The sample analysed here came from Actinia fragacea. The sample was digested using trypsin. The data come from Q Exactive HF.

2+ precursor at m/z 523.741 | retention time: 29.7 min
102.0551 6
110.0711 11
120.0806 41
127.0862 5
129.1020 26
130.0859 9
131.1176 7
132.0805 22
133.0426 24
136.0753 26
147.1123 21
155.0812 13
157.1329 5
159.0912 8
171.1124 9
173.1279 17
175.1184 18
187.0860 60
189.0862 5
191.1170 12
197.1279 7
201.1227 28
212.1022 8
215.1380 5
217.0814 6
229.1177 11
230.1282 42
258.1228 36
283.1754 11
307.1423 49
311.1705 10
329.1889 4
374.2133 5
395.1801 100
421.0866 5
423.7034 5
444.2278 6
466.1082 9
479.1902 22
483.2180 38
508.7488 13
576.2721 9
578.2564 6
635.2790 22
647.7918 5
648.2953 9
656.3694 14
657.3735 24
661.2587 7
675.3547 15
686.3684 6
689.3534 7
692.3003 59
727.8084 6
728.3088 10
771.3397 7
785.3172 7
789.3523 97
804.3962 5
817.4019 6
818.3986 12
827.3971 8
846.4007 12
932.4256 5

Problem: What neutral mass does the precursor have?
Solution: Applying (m/z − 1.00728) × 2 yields 1045.467 Da.

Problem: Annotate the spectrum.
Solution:
* 147.11 = y1 +K
* 307.14 = y2 +C[Carbamidomethyl]
* 479.19 = y4 +GD
* 578.26 = y5 +V
* 635.28 = y6 +G
* 692.30 = y7 +G
* 789.35 = y8 +P
* 395.18 = y8^2+
* 258.12 = b2 +AW
* 129.10 = y1-H2O
* 130.09 = y1-NH3
* 771.34 = y8-H2O
* 230.13 = a2
* 127.09 = PG-CO internal
* 155.08 = PG internal
* 212.10 = PGG internal
* 311.17 = PGGV internal
* 483.22 = PGGVGD internal
* 133.04 = C(cam) immonium
* 159.09 = W immonium

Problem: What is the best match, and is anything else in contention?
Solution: AWPGGVGDC[Carbamidomethyl]K
Assignment confidence: high, 99%
Not ruled out: none

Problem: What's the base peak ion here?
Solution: The identity of the m/z 395.1801 peak is y8^2+: the last 8 residues (PGGVGDCK), charge 2+.

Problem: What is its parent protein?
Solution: Branched-chain-amino-acid aminotransferase (LOC116306378, A0A6P8J2J0, Actinia tenebrosa), residues 116 to 125.

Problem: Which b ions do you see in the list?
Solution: b2.